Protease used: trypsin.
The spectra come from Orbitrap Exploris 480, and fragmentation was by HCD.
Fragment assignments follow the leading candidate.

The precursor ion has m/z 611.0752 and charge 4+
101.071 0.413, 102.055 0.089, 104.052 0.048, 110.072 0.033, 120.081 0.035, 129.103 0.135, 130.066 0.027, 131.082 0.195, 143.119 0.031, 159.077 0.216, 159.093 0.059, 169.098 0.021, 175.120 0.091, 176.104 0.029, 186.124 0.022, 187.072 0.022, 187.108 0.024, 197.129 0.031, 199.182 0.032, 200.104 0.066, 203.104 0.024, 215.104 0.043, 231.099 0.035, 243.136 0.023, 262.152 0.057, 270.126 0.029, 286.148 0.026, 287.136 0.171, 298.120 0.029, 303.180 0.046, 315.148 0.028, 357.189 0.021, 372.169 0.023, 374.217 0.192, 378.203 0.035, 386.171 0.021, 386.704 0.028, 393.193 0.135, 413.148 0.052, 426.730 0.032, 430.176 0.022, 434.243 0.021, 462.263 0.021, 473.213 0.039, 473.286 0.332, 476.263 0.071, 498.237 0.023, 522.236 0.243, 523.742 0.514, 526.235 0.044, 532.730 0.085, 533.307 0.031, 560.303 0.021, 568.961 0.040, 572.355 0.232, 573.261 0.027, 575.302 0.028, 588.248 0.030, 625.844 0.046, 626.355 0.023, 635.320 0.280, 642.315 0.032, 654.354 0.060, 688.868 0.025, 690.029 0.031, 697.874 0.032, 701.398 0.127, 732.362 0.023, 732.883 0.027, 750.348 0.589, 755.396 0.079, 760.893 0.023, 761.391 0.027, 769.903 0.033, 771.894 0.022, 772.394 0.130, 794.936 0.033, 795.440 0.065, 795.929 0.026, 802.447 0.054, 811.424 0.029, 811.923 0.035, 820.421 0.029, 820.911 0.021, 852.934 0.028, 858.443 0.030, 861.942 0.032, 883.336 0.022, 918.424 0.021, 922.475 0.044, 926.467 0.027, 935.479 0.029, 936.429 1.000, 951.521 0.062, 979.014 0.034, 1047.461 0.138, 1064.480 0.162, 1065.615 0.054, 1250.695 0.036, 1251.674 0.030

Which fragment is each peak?
y1 = 175.120, y2 = 303.180, y3 = 374.217, y4 = 473.286, y5 = 572.355, y6 = 701.398, y7 = 802.447, b3 = 372.169, b5 = 642.315, b6 = 755.396, b6++ = 378.203, b7++ = 426.730, b8 = 951.521, b8++ = 476.263, b10 = 1250.695, b10++ = 625.844, b11++ = 654.354, b12++ = 697.874, b14++ = 769.903, b15++ = 820.421, b17++ = 935.479, b19+++ = 690.029, y3-NH3 = 357.189, b12-H2O++ = 688.868, b13-NH3++ = 732.883, b14-H2O++ = 760.893, b14-NH3++ = 761.391, b15-H2O++ = 811.424, b16-H2O++ = 861.942, b17-H2O++ = 926.467, immonium Q = 101.071, immonium E = 102.055, immonium H = 110.072, immonium F = 120.081, immonium W = 159.093, b15-H2O++ isotope = 811.923

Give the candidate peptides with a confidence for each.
{"SFHNRIPVIWGSSGTTEVVAQR": 0.99}

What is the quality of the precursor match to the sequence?
Calculated m/z: 611.0726; error: +4.3 ppm.

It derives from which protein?
Bifunctional phosphoglucose/phosphomannose isomerase (SAMN02745219_00584, A0A1M6C3N7, Desulfofundulus thermosubterraneus), residues 209 to 230.

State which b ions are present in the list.
b3, b5, b6, b7, b8, b10, b11, b12, b14, b15, b17 and b19.